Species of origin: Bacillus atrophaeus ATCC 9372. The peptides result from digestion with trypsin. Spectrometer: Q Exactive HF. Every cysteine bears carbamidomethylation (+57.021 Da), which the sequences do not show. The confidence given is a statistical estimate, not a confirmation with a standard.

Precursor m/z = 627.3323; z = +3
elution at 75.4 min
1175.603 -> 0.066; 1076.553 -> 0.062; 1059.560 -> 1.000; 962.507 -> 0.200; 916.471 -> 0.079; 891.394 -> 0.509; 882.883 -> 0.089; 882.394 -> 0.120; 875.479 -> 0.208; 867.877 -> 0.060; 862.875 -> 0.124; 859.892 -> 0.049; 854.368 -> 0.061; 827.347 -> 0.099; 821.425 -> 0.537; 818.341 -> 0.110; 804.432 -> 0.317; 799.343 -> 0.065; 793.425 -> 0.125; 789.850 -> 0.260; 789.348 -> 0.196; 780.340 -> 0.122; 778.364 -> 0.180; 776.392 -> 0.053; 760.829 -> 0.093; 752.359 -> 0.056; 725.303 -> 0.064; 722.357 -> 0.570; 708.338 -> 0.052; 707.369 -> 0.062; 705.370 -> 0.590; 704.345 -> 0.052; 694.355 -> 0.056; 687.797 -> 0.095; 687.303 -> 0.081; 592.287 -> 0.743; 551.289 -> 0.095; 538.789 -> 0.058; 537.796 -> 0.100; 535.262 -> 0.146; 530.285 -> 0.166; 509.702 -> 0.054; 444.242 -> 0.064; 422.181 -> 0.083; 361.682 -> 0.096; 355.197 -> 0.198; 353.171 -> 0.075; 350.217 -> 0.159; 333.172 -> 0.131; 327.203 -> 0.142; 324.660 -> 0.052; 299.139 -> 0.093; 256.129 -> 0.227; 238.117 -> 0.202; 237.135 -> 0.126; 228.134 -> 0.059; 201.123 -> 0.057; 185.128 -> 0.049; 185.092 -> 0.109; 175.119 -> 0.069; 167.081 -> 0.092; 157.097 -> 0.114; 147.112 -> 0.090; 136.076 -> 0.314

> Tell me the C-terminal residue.
Arginine, i.e. R.

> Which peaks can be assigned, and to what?
157.097 (int. GV), 167.081 (int. PS-18), 175.119 (y1), 185.092 (int. PS), 201.123 (int. IS), 237.135 (b2), 238.117 (int. PSA-18), 256.129 (int. PSA), 324.660 (b6-17^2), 333.172 (b6^2), 350.217 (b3), 353.171 (b7-17^2), 355.197 (int. VPSA), 361.682 (b7^2), 422.181 (y3), 530.285 (y10^2), 535.262 (y4), 551.289 (b5), 592.287 (y5), 704.345 (b7-18), 705.370 (y6), 722.357 (b7), 793.425 (a8), 804.432 (y7), 821.425 (b8), 875.479 (y8), 962.507 (y9), 1059.560 (y10), 1076.553 (b11), 1175.603 (b12)

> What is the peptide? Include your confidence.
VHISNNGVPSAVIGICSR (0.99)

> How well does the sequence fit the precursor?
Against the calculated m/z of 627.3317, the error is +0.9 ppm.

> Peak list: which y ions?
y1, y3, y4, y5, y6, y7, y8, y9 and y10.

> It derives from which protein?
Glutamyl aminopeptidase (BATR1942_12735, A0ABM5M0B0), residues 300 to 317.